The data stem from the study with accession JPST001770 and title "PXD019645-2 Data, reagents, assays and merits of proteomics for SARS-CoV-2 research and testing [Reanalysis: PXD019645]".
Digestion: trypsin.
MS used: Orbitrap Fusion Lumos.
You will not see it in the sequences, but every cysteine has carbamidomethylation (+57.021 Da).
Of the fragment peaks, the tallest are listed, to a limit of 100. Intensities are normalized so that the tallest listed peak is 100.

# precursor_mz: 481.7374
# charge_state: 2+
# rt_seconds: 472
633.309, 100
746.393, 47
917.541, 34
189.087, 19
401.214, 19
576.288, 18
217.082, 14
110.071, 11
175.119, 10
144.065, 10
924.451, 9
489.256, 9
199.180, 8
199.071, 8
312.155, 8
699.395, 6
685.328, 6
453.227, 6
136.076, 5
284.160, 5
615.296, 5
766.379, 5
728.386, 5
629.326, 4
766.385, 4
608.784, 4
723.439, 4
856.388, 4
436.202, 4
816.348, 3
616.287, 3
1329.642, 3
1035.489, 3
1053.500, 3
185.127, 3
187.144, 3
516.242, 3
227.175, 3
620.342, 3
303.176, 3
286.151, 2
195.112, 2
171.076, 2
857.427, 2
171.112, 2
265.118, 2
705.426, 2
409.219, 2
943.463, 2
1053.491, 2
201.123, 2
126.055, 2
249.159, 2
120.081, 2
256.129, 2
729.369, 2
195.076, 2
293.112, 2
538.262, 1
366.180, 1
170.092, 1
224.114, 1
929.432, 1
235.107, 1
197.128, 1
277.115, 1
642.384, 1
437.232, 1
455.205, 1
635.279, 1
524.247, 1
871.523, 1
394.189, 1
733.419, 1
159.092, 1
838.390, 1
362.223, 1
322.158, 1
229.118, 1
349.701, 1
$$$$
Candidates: {"DTLGSWQR": "99%"}
Matched intensity: 53%; Backbone bonds with an ion: 6 of 7; Measured neutral mass: 961.460 Da; Order not fixed by the main ion series: D1-T2
Marked peaks:
m/z 175.12: y1
m/z 303.18: y2
m/z 489.26: y3
m/z 576.29: y4
m/z 633.31: y5
m/z 746.39: y6
m/z 217.08: b2
m/z 286.15: y2-NH3
m/z 615.30: y5-H2O
m/z 616.29: y5-NH3
m/z 728.39: y6-H2O
m/z 729.37: y6-NH3
m/z 199.07: b2-H2O
m/z 312.16: b3-H2O
m/z 189.09: a2
m/z 171.11: internal-LG
m/z 159.09: immonium W